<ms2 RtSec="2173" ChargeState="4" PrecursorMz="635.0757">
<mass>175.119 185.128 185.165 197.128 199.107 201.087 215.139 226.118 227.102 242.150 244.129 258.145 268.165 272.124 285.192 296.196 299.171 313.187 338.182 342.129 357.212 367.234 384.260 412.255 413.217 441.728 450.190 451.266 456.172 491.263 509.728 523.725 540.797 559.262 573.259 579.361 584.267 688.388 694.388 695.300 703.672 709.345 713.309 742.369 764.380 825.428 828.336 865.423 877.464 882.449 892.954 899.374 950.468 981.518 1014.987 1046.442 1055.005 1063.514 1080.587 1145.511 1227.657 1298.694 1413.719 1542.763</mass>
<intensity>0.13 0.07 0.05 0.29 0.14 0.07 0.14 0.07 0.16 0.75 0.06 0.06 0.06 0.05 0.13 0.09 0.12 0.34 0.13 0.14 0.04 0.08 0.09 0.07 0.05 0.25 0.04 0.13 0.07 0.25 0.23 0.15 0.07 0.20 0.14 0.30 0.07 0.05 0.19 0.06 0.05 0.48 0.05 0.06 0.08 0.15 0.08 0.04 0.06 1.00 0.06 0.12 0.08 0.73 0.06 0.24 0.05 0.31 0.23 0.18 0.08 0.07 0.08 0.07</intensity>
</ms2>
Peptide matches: {"GLAAVPEDNKEDAFVVGMDKIYR": "near certain, 99%"}
Modifications: none; Chemical formula: C112H177N29O36S; Theoretical neutral mass: 2536.2632 Da; Precursor mass error: +4.1 ppm; Share of listed intensity explained: 77%; Bond coverage: 19 of 22; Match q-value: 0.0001; Source protein: Protein GrpE (grpE, C7GAI1); Species: Roseburia intestinalis
Peak annotations: y1 175.119, internal LA 185.128, internal VP 197.128, internal PE-CO 199.107, internal PE 227.102, b3 242.150, internal DK 244.129, internal KE 258.145, internal AVP 268.165, a4 285.192, b4 313.187, y2 338.182, internal PED 342.129, internal DKI 357.212, a5 384.260, b5 412.255, y6(2+) 413.217, y7(2+) 441.728, y3 451.266, internal PEDN 456.172, y8(2+) 491.263, y9(2+) 540.797, y4 579.361, internal PEDNK 584.267, y5 694.388, y18(3+) 709.345, internal PEDNKE 713.309, y19(3+) 742.369, y6 825.428, y7-NH3 865.423, y7 882.449, y15(2+) 892.954, y16(2+) 950.468, y8 981.518, y17(2+) 1014.987, y18-NH3(2+) 1055.005, y18(2+) 1063.514, y9 1080.587, y10 1227.657, y11 1298.694, y12 1413.719, y13 1542.763

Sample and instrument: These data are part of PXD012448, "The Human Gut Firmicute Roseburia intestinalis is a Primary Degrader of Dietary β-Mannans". The material is from Roseburia intestinalis L1-82. Recorded for this sample: strain: L1-82; genome: PRJNA30005; medium: YCFA with 0.5% glucose; time: mid-exponential phase. Proteolytic enzyme: trypsin. For these measurements the instrument was Q Exactive and fragmentation was done by HCD.